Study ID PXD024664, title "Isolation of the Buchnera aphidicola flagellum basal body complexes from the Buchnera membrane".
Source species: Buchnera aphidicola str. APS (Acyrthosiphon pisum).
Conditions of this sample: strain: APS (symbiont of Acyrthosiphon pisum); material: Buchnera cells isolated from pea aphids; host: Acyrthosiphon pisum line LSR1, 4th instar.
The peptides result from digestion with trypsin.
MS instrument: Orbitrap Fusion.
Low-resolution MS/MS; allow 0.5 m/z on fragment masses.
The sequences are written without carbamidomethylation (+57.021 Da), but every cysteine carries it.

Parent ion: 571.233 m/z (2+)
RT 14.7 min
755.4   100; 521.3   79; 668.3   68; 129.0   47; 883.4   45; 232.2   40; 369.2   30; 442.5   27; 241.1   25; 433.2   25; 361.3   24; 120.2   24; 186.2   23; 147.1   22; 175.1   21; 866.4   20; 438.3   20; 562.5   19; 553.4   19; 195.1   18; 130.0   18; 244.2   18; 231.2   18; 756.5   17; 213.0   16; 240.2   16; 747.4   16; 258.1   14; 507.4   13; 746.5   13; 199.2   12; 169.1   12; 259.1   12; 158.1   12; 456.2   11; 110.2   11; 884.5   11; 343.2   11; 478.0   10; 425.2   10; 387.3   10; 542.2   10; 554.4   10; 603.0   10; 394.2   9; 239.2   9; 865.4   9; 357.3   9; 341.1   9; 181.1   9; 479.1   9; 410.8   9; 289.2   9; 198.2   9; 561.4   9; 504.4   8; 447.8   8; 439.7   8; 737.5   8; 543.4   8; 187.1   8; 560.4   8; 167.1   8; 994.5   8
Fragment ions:
175.1 y1 +R
232.2 y2 +G
361.3 y3 +E
521.3 y4 +C
668.3 y5 +F
755.4 y6 +S
883.4 y7 +Q
442.5 y7^2
259.1 b2 +EE
387.3 b3 +Q
158.1 y1-17
343.2 y3-18
865.4 y7-18
866.4 y7-17
994.5 y8-18
241.1 b2-18
369.2 b3-18
456.2 b4-18
231.2 a2
562.5 p-18^2
120.2 F immonium
756.5 y6 iso1
884.5 y7 iso1
Potential peptides:
1. EEQSFCEGR | 99%
Chemical formula: C45H68N14O19S
Matched intensity: 54%
Cleavages seen: 7 of 8
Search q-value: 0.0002
Neutral mass: 1140.451 Da
Residues whose order the peaks leave open: none